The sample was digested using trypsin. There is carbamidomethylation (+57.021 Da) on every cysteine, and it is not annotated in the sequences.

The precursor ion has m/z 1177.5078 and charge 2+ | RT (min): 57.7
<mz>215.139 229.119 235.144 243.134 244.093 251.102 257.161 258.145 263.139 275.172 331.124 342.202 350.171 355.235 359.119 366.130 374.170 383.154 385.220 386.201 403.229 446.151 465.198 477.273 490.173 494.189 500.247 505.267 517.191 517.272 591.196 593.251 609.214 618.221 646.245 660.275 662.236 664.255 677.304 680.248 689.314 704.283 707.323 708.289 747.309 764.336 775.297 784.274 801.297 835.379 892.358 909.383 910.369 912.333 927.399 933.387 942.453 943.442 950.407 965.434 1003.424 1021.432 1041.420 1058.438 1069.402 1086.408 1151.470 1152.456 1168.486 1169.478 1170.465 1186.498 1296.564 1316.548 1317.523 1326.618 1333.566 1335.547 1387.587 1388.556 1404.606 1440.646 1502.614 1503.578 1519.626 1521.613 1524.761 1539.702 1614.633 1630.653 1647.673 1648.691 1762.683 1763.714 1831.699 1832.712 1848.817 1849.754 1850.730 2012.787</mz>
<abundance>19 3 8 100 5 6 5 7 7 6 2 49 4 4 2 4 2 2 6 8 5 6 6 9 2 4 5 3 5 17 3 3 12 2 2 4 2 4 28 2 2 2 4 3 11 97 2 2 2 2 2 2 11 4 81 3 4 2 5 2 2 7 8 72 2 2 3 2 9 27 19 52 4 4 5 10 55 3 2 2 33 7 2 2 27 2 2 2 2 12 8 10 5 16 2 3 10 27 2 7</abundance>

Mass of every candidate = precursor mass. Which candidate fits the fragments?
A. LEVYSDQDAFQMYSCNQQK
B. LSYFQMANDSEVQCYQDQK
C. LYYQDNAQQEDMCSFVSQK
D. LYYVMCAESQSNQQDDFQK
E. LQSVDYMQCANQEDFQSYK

LEVYSDQDAFQMYSCNQQK, candidate A. Compare the matched b and y ions: 22 for A, 1 for B, 1 for C, 1 for D and 2 for E.

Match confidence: confident, 99%
Assignments: a2 = 215.14 | internal EV = 229.12 | internal VY-CO = 235.14 | b2 = 243.13 | internal DQ = 244.09 | internal YS = 251.10 | y2-H2O = 257.16 | y2-NH3 = 258.15 | internal VY = 263.14 | y2 = 275.17 | internal SDQ = 331.12 | b3 = 342.20 | internal VYS = 350.17 | internal DQD = 359.12 | internal YSD = 366.13 | y3-H2O = 385.22 | y3-NH3 = 386.20 | y3 = 403.23 | internal SDQD = 446.15 | internal VYSD = 465.20 | a4 = 477.27 | internal SCNQ = 490.17 | internal YSDQ = 494.19 | y4-NH3 = 500.25 | b4 = 505.27 | y4 = 517.27 | y5-NH3 = 660.28 | y5 = 677.30 | b6-H2O = 689.31 | b6 = 707.32 | y6-NH3 = 747.31 | y6 = 764.34 | b7 = 835.38 | y7-H2O = 909.38 | y7-NH3 = 910.37 | y7 = 927.40 | b8-NH3 = 933.39 | b8 = 950.41 | b9-H2O = 1003.42 | b9 = 1021.43 | y8-NH3 = 1041.42 | y8 = 1058.44 | b10-NH3 = 1151.47 | prec-H2O++ = 1168.49 | y9-NH3 = 1169.48 | y9 = 1186.50 | b11 = 1296.56 | y10-NH3 = 1316.55 | y10 = 1333.57 | y11-NH3 = 1387.59 | y11 = 1404.61 | y12-NH3 = 1502.61 | y12 = 1519.63 | y13-NH3 = 1630.65 | y13 = 1647.67 | y15-NH3 = 1832.71 | y15 = 1849.75 | y16 = 2012.79